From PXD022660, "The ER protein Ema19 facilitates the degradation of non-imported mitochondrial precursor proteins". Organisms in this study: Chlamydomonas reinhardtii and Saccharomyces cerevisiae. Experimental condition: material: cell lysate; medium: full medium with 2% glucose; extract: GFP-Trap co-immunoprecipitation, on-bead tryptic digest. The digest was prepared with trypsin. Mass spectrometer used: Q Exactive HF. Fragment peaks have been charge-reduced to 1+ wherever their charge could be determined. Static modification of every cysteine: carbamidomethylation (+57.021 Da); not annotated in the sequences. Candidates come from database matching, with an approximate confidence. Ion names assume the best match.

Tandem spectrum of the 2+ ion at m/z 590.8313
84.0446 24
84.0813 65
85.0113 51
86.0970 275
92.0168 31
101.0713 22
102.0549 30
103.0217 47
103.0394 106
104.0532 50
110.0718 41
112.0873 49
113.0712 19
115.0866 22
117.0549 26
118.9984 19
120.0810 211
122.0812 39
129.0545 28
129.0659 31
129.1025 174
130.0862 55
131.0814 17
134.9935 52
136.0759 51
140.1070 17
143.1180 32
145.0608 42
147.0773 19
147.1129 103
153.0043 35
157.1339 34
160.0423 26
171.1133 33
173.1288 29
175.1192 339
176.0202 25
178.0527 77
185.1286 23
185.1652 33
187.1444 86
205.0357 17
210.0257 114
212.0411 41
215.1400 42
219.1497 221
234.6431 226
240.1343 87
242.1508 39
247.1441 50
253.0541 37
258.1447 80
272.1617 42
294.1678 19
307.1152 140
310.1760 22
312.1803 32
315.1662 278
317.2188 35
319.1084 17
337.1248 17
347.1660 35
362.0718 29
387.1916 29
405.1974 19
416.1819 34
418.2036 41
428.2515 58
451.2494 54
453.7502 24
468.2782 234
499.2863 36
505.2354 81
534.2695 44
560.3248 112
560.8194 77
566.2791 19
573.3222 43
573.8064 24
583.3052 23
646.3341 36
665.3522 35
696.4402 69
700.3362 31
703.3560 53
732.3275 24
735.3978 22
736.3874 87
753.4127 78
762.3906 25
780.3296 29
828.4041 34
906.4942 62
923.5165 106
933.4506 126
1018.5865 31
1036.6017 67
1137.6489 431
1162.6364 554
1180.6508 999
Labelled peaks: y1 +R 175.1192, y10 923.5165, y11 +I 1036.6017, b2 +SG 145.0608, b3 +I 258.1447, b4 +G 315.1662, y10-NH3 906.4942, y10-NH3^2 453.7502, b3-H2O 240.1343, p 1180.6508, Imm-L/I 86.0970, Imm-R-NH3 112.0873
Possible sequences: {"SGIGPAAAPAGRR": 0.90}
PTMs: none; Formula: C49H85N19O15; Monoisotopic mass: 1179.6473 Da; Mass error: +0.7 ppm; Bonds covered: 4 of 12; Source protein: Uncharacterized protein (CHLRE_07g330350v5, A0A2K3DJU6)